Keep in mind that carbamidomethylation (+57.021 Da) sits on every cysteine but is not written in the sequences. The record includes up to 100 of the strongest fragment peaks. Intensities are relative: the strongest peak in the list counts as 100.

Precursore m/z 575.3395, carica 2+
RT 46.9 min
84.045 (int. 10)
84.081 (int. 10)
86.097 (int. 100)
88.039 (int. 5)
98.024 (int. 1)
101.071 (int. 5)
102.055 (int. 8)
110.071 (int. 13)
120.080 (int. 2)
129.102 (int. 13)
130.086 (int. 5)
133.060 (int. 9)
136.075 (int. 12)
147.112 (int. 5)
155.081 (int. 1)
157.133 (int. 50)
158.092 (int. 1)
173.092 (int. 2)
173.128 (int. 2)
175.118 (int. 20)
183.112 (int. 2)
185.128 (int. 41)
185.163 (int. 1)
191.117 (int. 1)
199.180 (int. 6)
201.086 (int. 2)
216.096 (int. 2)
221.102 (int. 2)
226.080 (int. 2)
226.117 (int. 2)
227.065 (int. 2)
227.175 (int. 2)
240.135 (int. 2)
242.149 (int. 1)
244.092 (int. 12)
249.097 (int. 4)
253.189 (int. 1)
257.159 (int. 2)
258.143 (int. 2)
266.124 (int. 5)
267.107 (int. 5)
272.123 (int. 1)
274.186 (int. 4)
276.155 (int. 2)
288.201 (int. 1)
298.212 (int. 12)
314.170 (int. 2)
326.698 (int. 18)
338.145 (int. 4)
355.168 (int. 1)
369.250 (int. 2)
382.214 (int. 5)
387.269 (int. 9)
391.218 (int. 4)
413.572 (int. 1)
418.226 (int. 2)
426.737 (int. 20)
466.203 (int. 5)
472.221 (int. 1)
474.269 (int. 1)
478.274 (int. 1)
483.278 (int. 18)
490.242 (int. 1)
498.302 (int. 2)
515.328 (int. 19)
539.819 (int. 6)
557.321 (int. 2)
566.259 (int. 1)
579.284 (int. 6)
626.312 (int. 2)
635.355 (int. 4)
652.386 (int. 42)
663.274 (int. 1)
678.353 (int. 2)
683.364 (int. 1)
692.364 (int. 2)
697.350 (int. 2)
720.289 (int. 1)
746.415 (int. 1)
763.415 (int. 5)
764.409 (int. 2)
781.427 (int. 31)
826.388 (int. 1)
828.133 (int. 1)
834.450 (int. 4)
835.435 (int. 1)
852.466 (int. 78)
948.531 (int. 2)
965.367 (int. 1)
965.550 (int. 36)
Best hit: ALIAEHQLVR
Probability correct: 99%
Modifications: none
Theoretical neutral mass: 1148.6666 Da
Mass error: -1.9 ppm
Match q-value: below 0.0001
Order not fixed by the main ion series: none
What each peak is:
* 86.097 = imm. L/I
* 852.466 = y7
* 157.133 = a2
* 652.386 = y5
* 185.128 = b2
* 965.550 = y8
* 781.427 = y6
* 426.737 = y7++
* 175.118 = y1
* 515.328 = y4
* 483.278 = y8++
* 326.698 = y5++
* 110.071 = imm. H
* 298.212 = b3
* 84.045 = imm. E-H2O
* 387.269 = y3
* 102.055 = imm. E
* 199.180 = int. LI-CO
* 539.819 = y9++
* 763.415 = b7
* 466.203 = int. AEHQ
* 101.071 = imm. Q
* 267.107 = int. EH
* 266.124 = int. HQ
* 391.218 = y6++
* 249.097 = int. EH-H2O
* 635.355 = b6
* 834.450 = y7-H2O
* 274.186 = y2
* 338.145 = int. AEH
* 173.092 = int. AE-CO
* 201.086 = int. AE
* 948.531 = y8-NH3
* 314.170 = int. IAE
* 418.226 = y7-NH3++
* 369.250 = b4
* 227.175 = int. LI
* 257.159 = y2-NH3
* 764.409 = y6-NH3
* 474.269 = y8-H2O++
* 478.274 = int. HQLV
* 242.149 = int. QL
* 158.092 = y1-NH3
* 835.435 = y7-NH3

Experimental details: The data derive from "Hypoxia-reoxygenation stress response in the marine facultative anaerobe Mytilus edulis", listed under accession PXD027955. organism=Mytilus edulis. Experimental condition: material: digestive gland mitochondria; extract: phosphoprotein enrichment; treatment: hypoxia-reoxygenation (10 min anoxia, 15 min reoxygenation). Digestion of the proteins employed trypsin. Instrument: Q Exactive.